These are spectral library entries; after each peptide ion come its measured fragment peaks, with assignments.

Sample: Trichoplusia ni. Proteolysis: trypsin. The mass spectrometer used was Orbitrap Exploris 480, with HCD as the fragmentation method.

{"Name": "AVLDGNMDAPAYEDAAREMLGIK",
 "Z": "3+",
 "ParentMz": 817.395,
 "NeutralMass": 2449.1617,
 "mz": [129.103,130.066,130.087,136.077,143.119,147.114,159.093,169.098,169.135,171.114,173.057,183.114,185.166,197.130,201.125,209.094,226.120,229.120,260.198,284.199,287.101,298.179,317.221,358.176,361.121,397.211,400.187,418.142,430.305,457.244,525.271,533.171,547.813,587.179,698.357,782.400,808.915,875.433,917.536,935.973,937.496,940.953,941.453,957.560,988.563,997.972,998.478,1026.484,1075.000,1084.001,1094.619,1103.598,1140.532,1141.049,1232.636,1237.642,1304.607,1395.707,1396.700,1417.689,1466.749,1563.794,1634.844,1749.868],
 "RelativeIntensity": [0.409,0.057,0.163,0.218,0.967,0.325,0.194,0.075,0.132,0.754,0.059,0.070,0.138,0.075,0.101,0.105,0.082,0.186,0.142,0.080,0.119,0.054,0.187,0.091,0.059,0.068,0.079,0.063,0.106,0.076,0.070,0.054,0.076,0.057,0.106,1.000,0.083,0.461,0.057,0.059,0.063,0.145,0.305,0.064,0.143,0.071,0.122,0.257,0.057,0.237,0.076,0.102,0.115,0.171,0.154,0.063,0.068,0.108,0.111,0.082,0.085,0.389,0.094,0.059],
 "assignment": ["y(1)-H2O","","y(1)-NH3","immonium Y","a(2)","y(1)","","internal-AP","","b(2)","internal-DG","","","","internal-LD-CO","","","internal-LD","y(2)","b(3)","internal-DGN","","y(3)","","internal-NMD","","internal-LDGN","internal-DGNM","y(4)","","","","","","y(12) 2+","y(14) 2+","y(15)-H2O 2+","y(16) 2+","y(8)","","","y(17) 2+","y(17) 2+ M+1","","y(9)","y(18) 2+","y(18) 2+ M+1","y(19) 2+","y(20)-H2O 2+","y(20) 2+","","y(10)","y(21) 2+","","y(11)","","","y(12)","y(12) M+1","","y(13)","y(14)","y(15)","y(16)"]}
Assignment confidence: 99%

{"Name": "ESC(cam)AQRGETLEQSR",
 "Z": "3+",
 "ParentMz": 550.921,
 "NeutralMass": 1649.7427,
 "mz": [121.701,129.390,133.044,175.120,204.756,206.201,341.094,359.104,390.211,412.848,438.334,519.255,538.281,542.086,602.315,616.776,628.823,632.345,637.829,717.848,733.387,761.366,966.632,1444.434,1565.300],
 "RelativeIntensity": [0.151,0.145,0.447,0.340,0.149,0.149,0.290,0.185,0.299,0.142,0.140,0.582,0.237,0.159,0.318,0.154,0.203,0.177,1.000,0.415,0.232,0.265,0.174,0.179,0.176],
 "assignment": ["","","immonium C(cam)","y(1)","","","","b(3)-H2O","y(3)","","","y(4)","y(9) 2+","","y(10) 2+","","y(11)-H2O 2+","y(5)","y(11) 2+","y(12) 2+","y(6)","y(13) 2+","","",""]}
Assignment confidence: 99%

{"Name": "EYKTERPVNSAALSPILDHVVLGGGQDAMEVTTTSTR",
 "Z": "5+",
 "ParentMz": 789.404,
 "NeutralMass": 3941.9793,
 "mz": [120.082,129.103,175.120,186.089,201.125,244.095,261.092,284.090,300.133,301.116,358.139,363.200,398.134,415.160,464.250,528.246,565.297,629.320,638.830,664.838,666.346,673.844,708.043,708.126,712.625,712.870,713.131,721.379,721.885,730.386,735.060,741.063,764.896,765.413,768.082,768.418,773.902,774.087,774.415,811.781,824.783,830.789,831.123,844.130,849.795,862.801,868.808,876.444,878.971,894.458,943.831,944.163,949.832,973.847,993.034,1025.498,1111.093,1160.624,1217.170,1245.674,1301.694,1388.720,1459.762,1460.763],
 "RelativeIntensity": [0.051,0.103,0.053,0.043,0.085,0.050,0.148,0.106,0.044,0.050,0.052,0.130,0.068,0.139,0.175,0.098,0.337,0.053,0.042,0.088,1.000,0.215,0.125,0.069,0.048,0.057,0.066,0.048,0.056,0.153,0.122,0.158,0.141,0.621,0.081,0.179,0.195,0.304,0.486,0.224,0.054,0.059,0.130,0.046,0.114,0.047,0.089,0.076,0.053,0.481,0.080,0.172,0.223,0.067,0.054,0.250,0.051,0.285,0.112,0.051,0.134,0.050,0.090,0.123],
 "assignment": ["","","y(1)","internal-GQ","internal-LS","internal-QD","internal-ME","","internal-GGGQ","internal-GQD","internal-GGQD","y(3)","","","y(4)","","y(5)","b(11)-H2O 2+","","b(12)-H2O 2+","y(6)","b(12) 2+","b(19) 3+","","","","","b(13)-H2O 2+","b(13)-H2O 2+ M+1","b(13) 2+","","b(20) 3+","b(14)-H2O 2+","y(7)","","","b(14) 2+","b(21) 3+","b(21) 3+ M+1","b(22) 3+","","b(23) 3+","b(23) 3+ M+1","","b(24) 3+","","b(25) 3+","y(8)-H2O","b(16) 2+","y(8)","","","b(27) 3+","","b(18) 2+","y(9)","b(20) 2+","b(21) 2+","b(22) 2+","b(23) 2+","","","b(13)","b(13) M+1"]}
Assignment confidence: 99%

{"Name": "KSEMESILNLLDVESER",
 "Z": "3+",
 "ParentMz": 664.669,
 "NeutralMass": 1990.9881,
 "mz": [173.598,228.135,317.520,322.181,338.140,391.197,520.239,619.311,734.336,787.375,805.383,847.423,851.930,894.254,905.496,918.470,1023.501,1032.506,1056.022,1145.586],
 "RelativeIntensity": [0.117,0.185,0.135,0.131,0.140,0.240,0.178,0.402,1.000,0.136,0.309,0.561,0.131,0.144,0.130,0.263,0.167,0.317,0.127,0.180],
 "assignment": ["","internal-LN","","","b(6)-NH3 2+","y(3)","y(4)","y(5)","y(6)","b(7)-H2O","b(7)","y(7)","","","","b(8)","","b(9)","","b(10)"]}
Assignment confidence: 99%

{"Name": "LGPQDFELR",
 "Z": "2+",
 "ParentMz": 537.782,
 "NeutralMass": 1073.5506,
 "mz": [120.082,127.088,129.067,129.103,129.315,134.994,136.077,143.119,155.083,158.094,160.044,171.114,172.110,173.130,175.120,177.457,185.130,191.449,193.098,197.130,198.125,199.182,209.142,215.141,219.421,226.120,237.137,244.094,283.143,285.193,288.205,341.149,364.177,374.138,392.150,395.201,395.699,398.170,404.205,417.248,443.725,444.219,452.732,456.228,472.731,478.763,481.243,514.280,515.281,564.318,570.823,600.235,617.261,627.367,627.867,662.317,679.345,684.410,789.396,790.377,807.405,808.666,904.457,961.478],
 "RelativeIntensity": [0.064,0.261,0.022,0.045,0.023,0.021,0.037,0.073,0.173,0.031,0.021,0.109,0.047,0.048,0.208,0.021,0.024,0.022,0.025,0.025,0.078,0.023,0.040,0.053,0.022,0.239,0.052,0.031,0.031,0.021,0.314,0.087,0.022,0.023,0.024,0.030,0.044,0.056,0.024,0.130,0.025,0.210,0.842,0.022,0.032,0.051,0.115,0.025,0.032,0.397,0.059,0.023,0.037,0.049,0.051,0.023,1.000,0.034,0.036,0.341,0.749,0.021,0.302,0.391],
 "assignment": ["immonium F","internal-GP-CO","","","","","","a(2)","internal-GP","y(1)-NH3","","b(2)","","","y(1)","","","","","","internal-PQ-CO","","","","","internal-PQ","","internal-QD","internal-GPQ","","y(2)","internal-PQD","","internal-DFE-H2O","internal-DFE","y(6)-H2O 2+","","internal-GPQD","y(6) 2+","y(3)","y(7)-H2O 2+","y(7)-NH3 2+","y(7) 2+","","y(8)-NH3 2+","","y(8) 2+","","","y(4)","","","internal-PQDFE","","","y(5)-NH3","y(5)","","y(6)-H2O","y(6)-NH3","y(6)","","y(7)","y(8)"]}
Assignment confidence: 99%